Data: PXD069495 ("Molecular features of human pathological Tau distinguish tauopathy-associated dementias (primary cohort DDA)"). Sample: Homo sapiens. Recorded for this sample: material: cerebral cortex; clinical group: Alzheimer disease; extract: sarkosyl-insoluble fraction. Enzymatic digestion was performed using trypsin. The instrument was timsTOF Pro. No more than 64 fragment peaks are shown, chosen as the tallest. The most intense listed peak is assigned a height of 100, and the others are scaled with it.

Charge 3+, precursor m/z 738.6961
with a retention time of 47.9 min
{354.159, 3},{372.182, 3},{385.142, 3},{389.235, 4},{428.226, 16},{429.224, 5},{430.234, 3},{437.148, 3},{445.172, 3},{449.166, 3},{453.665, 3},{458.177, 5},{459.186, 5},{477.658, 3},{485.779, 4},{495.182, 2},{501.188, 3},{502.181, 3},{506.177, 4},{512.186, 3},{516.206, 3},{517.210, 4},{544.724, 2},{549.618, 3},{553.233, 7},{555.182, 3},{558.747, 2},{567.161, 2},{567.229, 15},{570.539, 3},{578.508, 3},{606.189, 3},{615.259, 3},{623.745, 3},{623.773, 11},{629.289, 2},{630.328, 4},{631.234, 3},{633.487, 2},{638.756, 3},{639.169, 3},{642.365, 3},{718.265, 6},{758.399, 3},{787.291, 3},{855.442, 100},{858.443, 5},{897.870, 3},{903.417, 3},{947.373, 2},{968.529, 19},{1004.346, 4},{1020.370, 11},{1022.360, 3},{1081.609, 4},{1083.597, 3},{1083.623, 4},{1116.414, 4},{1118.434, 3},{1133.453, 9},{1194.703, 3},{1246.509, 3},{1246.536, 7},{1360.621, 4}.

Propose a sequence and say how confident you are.
NTNDAN(deam)SC(pam)QIIIPQNQVNR [probable]

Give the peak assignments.
y5 = 630.33, y6 = 758.40, y7 = 855.44, y7 2+ = 428.23, y8 = 968.53, y9 = 1081.61, y10 = 1194.70, b4 = 445.17, b5 = 516.21, b6 = 631.23, b7 = 718.27, b9 = 1020.37, b10 = 1133.45, b11 = 1246.54, b10-NH3 = 1116.41